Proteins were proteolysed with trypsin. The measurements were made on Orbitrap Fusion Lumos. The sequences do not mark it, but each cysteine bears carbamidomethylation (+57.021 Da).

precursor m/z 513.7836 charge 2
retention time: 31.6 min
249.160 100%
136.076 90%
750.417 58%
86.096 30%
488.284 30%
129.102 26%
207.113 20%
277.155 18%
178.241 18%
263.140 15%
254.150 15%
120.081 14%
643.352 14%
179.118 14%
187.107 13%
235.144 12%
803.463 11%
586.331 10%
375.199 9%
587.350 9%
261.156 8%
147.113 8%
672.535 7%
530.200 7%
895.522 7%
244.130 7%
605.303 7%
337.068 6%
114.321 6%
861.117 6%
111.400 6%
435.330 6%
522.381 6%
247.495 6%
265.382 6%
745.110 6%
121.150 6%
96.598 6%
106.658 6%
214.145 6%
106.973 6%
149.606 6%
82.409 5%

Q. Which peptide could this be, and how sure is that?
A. YIYVLNNK
Certainty: firm

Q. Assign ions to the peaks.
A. a2 = 249.160, Y immonium = 136.076, y6 = 750.417, L/I immonium = 86.096, y4 = 488.284, y1-18 = 129.102, b2 = 277.155, internal YV = 263.140, internal YV-28 = 235.144, y3 = 375.199, y5 = 587.350, y2 = 261.156, y1 = 147.113, y2-17 = 244.130

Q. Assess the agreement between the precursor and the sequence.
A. The error is -1.9 ppm, given a calculated m/z of 513.7846.

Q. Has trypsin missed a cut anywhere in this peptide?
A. No missed cleavages.